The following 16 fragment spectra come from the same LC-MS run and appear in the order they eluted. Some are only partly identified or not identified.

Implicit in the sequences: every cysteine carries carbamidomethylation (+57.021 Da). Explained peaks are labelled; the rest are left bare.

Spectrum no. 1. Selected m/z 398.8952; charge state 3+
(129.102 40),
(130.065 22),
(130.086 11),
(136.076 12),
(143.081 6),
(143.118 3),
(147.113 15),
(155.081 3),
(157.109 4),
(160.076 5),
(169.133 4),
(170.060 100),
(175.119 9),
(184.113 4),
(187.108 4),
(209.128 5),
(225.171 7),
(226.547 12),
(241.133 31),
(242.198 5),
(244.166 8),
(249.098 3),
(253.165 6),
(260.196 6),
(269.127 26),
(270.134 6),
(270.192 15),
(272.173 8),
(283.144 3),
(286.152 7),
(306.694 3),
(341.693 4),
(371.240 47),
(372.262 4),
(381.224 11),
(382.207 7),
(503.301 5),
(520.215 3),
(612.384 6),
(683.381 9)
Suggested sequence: no peptide assigned

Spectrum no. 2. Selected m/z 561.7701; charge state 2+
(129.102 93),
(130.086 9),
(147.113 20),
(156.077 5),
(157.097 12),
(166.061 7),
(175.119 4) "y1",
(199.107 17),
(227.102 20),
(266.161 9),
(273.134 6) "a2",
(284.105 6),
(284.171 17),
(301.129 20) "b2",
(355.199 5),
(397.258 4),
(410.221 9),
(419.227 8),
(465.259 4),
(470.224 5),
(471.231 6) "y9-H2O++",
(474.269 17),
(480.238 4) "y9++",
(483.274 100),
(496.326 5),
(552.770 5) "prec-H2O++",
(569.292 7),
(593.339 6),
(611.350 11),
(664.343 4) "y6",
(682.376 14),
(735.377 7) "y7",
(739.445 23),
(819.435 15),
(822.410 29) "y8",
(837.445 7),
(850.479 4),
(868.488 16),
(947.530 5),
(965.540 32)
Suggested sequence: YHSAGTYAPR
Confidence: strong
Modifications: none
Formula: C50H71N15O15
Monoisotopic mass: 1121.5254 Da
Precursor mass error: +0.2 ppm
Bond coverage: 5 of 9
Peptide ends: one end was not made by the enzyme

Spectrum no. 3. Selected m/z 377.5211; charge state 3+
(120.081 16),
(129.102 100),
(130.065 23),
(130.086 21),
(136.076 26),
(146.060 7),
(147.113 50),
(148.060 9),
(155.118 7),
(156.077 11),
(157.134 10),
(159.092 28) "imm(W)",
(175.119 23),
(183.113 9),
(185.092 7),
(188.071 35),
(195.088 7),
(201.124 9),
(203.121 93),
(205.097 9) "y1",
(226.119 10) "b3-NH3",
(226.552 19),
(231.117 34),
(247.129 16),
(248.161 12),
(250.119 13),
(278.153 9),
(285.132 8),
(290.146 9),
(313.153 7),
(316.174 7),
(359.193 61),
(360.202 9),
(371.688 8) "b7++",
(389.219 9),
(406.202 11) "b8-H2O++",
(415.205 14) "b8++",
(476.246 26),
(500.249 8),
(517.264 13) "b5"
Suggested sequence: GKGHHPQSPW
Confidence: moderate

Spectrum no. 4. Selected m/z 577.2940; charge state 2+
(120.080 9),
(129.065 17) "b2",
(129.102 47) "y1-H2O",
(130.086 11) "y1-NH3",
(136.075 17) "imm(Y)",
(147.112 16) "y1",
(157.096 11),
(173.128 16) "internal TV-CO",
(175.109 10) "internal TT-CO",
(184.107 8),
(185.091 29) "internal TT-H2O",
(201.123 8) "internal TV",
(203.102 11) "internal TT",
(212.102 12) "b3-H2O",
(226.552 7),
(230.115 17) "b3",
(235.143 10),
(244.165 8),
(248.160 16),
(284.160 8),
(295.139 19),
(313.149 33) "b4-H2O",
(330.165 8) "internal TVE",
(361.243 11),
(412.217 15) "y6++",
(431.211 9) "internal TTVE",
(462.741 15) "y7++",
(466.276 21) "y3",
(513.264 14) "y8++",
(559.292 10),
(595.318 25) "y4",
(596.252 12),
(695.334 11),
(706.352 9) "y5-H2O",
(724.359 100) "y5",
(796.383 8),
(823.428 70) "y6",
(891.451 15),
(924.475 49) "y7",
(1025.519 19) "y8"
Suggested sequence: GATTVEEYRK
Confidence: very strong
Modifications: none
Formula: C49H80N14O18
Monoisotopic mass: 1152.5775 Da
Precursor mass error: -3.5 ppm
Bond coverage: 7 of 9
Peptide ends: one end was not made by the enzyme

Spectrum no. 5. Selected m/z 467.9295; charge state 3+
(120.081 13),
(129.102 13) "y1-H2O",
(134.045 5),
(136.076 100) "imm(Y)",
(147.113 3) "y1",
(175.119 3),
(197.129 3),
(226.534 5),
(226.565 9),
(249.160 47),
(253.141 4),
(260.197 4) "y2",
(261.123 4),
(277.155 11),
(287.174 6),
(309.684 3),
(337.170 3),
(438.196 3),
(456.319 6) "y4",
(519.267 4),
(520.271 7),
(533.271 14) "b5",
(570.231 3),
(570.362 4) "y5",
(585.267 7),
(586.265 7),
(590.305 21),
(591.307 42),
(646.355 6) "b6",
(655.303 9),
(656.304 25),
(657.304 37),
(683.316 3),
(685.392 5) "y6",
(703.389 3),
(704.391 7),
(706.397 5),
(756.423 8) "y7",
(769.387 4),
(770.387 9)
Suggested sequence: SGKPYIAN(deam)NPVLK
Confidence: strong
Modifications: deamidation on N8
Formula: C64H104N16O19
Monoisotopic mass: 1400.7664 Da
Precursor mass error: +0.2 ppm
Bond coverage: 7 of 12

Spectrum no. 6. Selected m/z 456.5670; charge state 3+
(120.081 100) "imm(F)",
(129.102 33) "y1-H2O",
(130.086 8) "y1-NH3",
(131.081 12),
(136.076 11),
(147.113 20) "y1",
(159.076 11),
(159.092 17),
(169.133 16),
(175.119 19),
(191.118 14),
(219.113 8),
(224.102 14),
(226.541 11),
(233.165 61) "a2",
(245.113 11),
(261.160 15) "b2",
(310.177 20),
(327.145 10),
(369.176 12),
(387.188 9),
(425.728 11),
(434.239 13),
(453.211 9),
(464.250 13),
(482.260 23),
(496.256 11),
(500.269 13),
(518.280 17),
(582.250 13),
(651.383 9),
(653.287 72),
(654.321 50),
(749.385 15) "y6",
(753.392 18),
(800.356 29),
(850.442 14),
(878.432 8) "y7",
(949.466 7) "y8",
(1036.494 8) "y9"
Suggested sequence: LFASAEMEDKVK
Confidence: strong
Modifications: none
Formula: C60H98N14O20S
Monoisotopic mass: 1366.6803 Da
Precursor mass error: -0.8 ppm
Bond coverage: 6 of 11
Peptide ends: one end was not made by the enzyme

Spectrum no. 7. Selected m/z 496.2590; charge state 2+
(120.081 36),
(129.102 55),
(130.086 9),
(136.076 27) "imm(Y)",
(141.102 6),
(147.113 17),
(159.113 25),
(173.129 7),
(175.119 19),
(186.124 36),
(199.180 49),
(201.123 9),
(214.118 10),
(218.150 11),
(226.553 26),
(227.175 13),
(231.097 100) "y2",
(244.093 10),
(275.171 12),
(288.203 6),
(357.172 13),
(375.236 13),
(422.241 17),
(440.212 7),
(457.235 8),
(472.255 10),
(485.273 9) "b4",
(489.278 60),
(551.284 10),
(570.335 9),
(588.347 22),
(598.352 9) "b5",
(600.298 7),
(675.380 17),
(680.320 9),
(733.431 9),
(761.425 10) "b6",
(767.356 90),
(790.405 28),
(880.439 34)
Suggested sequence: KLNELYPD
Confidence: weak

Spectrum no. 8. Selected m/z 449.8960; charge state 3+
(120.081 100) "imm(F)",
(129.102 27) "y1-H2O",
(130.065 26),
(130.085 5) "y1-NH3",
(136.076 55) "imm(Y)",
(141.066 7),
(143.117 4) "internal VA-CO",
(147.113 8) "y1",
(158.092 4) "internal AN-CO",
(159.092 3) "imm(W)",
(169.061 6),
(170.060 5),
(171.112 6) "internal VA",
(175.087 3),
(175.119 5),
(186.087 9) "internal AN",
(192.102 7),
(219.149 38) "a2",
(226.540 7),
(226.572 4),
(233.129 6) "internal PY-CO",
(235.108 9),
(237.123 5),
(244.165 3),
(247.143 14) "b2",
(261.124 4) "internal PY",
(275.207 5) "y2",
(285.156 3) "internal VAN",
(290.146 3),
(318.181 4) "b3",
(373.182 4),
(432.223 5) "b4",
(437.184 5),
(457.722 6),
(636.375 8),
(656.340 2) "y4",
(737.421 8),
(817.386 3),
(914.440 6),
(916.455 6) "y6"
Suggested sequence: FVANPYYW(diox)KK
Confidence: moderate

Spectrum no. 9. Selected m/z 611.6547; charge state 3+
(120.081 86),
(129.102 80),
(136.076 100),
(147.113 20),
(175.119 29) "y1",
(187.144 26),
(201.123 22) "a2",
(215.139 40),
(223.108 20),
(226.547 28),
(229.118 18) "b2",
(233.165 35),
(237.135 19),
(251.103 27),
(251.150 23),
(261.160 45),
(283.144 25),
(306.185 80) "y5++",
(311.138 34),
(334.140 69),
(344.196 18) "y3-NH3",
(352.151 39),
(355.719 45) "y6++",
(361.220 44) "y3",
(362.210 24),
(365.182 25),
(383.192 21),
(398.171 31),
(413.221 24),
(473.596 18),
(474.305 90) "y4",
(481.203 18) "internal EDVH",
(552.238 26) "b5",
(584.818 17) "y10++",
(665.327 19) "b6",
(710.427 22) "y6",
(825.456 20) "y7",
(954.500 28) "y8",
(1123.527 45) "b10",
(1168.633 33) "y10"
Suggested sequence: IDGEHLTLEDVHLVSR
Confidence: very strong
Modifications: none
Formula: C79H129N23O27
Monoisotopic mass: 1831.9428 Da
Precursor mass error: -0.3 ppm
Bond coverage: 10 of 15
Peptide ends: one end was not made by the enzyme

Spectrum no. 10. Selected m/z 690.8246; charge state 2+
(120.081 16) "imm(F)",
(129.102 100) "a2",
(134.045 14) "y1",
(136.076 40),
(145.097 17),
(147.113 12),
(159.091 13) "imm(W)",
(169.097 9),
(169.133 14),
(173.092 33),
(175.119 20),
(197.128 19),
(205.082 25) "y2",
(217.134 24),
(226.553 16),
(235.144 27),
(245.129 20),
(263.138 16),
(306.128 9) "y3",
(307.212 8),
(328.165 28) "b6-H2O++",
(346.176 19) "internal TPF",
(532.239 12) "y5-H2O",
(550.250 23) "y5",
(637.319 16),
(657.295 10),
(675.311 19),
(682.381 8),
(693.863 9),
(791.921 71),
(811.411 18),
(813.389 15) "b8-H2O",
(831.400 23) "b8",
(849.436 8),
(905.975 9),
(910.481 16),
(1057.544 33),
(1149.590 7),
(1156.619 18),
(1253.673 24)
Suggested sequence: GVKWSDGTPFTAD
Confidence: strong
Modifications: none
Formula: C62H89N15O21
Monoisotopic mass: 1379.6357 Da
Precursor mass error: -0.8 ppm
Bond coverage: 4 of 12
Peptide ends: one end was not made by the enzyme

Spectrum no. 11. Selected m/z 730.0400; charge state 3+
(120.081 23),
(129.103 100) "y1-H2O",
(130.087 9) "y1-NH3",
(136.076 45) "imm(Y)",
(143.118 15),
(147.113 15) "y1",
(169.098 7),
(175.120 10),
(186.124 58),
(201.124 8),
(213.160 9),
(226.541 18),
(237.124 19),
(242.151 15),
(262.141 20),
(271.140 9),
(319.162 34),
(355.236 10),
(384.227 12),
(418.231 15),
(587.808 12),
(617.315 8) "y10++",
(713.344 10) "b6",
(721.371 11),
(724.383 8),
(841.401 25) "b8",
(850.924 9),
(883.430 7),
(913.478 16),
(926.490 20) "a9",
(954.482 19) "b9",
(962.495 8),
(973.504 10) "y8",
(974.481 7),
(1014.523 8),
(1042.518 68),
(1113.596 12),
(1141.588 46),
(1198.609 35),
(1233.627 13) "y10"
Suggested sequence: RQEAPMAGIPYHALDNYLK at M+1
Confidence: strong
Modifications: none
Formula: C98H151N27O28S
Monoisotopic mass: 2186.0943 Da
Bond coverage: 5 of 18

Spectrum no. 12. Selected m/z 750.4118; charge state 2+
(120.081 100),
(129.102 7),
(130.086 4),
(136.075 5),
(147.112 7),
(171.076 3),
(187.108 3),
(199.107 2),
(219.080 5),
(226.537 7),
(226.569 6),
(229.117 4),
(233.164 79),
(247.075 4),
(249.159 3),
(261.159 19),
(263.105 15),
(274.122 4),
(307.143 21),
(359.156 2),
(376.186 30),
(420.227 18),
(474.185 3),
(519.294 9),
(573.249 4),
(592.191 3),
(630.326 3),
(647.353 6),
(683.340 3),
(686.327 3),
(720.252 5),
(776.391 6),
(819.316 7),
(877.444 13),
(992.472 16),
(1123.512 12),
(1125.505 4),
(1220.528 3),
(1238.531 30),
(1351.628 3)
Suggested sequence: no confident match

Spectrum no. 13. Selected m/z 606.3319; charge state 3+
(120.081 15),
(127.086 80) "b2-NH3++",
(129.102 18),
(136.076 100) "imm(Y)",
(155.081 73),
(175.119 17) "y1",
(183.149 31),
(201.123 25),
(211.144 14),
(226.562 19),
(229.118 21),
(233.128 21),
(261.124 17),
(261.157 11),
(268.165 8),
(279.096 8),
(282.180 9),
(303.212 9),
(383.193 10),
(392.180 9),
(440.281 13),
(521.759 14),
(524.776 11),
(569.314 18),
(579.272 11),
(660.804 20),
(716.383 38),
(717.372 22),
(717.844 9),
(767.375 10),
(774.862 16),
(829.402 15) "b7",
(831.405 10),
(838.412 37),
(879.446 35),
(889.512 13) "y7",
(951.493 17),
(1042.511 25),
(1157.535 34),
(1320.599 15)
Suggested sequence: IRISDDEVPYLEIVR
Confidence: weak

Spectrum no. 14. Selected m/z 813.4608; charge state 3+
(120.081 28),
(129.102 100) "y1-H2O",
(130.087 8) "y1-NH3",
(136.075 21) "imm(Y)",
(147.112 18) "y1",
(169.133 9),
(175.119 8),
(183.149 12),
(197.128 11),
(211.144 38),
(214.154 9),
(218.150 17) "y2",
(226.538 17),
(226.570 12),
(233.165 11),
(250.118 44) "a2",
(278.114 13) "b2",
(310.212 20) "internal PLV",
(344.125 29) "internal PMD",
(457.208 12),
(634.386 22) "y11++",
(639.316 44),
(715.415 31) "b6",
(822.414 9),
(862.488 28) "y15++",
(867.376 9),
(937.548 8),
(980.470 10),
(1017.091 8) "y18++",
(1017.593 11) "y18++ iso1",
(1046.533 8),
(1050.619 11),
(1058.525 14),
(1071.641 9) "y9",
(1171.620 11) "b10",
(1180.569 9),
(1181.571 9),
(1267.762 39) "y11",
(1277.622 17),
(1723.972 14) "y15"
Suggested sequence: NYKPLVPMDLPVEQKIELIAK
Confidence: strong
Modifications: none
Formula: C113H188N26O31S
Monoisotopic mass: 2437.3655 Da
Precursor mass error: -2.0 ppm
Bond coverage: 7 of 20
Peptide ends: one end was not made by the enzyme

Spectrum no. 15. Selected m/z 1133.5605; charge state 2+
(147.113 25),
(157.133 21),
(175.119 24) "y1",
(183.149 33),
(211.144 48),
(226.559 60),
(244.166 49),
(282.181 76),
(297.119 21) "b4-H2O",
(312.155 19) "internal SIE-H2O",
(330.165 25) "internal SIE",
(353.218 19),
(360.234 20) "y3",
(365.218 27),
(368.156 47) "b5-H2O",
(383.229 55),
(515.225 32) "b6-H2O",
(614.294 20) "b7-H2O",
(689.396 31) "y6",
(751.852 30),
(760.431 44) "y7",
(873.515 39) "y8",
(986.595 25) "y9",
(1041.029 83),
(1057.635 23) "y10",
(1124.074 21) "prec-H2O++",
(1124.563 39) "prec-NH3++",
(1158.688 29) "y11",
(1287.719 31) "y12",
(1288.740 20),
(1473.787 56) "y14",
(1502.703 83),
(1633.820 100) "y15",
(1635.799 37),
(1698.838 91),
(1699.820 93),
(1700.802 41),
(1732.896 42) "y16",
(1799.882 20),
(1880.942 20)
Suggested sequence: EGAGAFVCGEETALLASIEGKR at M+1
Confidence: very strong
Modifications: only the fixed ones
Formula: C96H157N27O34S
Monoisotopic mass: 2264.1107 Da
Bond coverage: 12 of 21

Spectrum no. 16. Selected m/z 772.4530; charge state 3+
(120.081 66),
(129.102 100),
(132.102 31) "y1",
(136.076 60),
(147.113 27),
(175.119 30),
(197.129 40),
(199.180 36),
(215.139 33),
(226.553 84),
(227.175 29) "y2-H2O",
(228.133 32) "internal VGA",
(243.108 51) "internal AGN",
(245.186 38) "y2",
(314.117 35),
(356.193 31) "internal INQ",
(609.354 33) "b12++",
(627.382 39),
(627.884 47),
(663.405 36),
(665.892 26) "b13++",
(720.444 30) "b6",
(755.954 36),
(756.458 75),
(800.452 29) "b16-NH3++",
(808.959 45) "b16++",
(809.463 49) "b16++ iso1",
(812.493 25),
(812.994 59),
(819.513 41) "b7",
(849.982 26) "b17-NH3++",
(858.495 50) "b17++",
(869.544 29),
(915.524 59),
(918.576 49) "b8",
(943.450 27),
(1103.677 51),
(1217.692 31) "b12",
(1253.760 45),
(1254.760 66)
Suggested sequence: IKDHIIVVGAGNIGTQVINQLL
Confidence: strong
Modifications: none
Formula: C104H179N29O30
Monoisotopic mass: 2314.3373 Da
Precursor mass error: -0.0 ppm
Bond coverage: 9 of 21
Peptide ends: one end was not made by the enzyme

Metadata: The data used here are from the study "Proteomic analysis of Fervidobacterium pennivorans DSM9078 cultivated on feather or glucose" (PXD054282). The biological source of the sample is Fervidobacterium pennivorans DSM 9078. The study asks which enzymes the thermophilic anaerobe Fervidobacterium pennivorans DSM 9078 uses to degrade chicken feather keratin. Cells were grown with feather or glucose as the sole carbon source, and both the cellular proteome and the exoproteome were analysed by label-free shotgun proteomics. Proteins were extracted by bead-beating, briefly run into SDS-PAGE as a single band, alkylated and digested with trypsin. Peptides were analysed on an Orbitrap Exploris 480 in data-dependent mode and quantified by spectral counting. Experimental condition: strain: DSM 9078; genome: CP003260. The digest was prepared with trypsin. Instrument of acquisition: Orbitrap Exploris 480.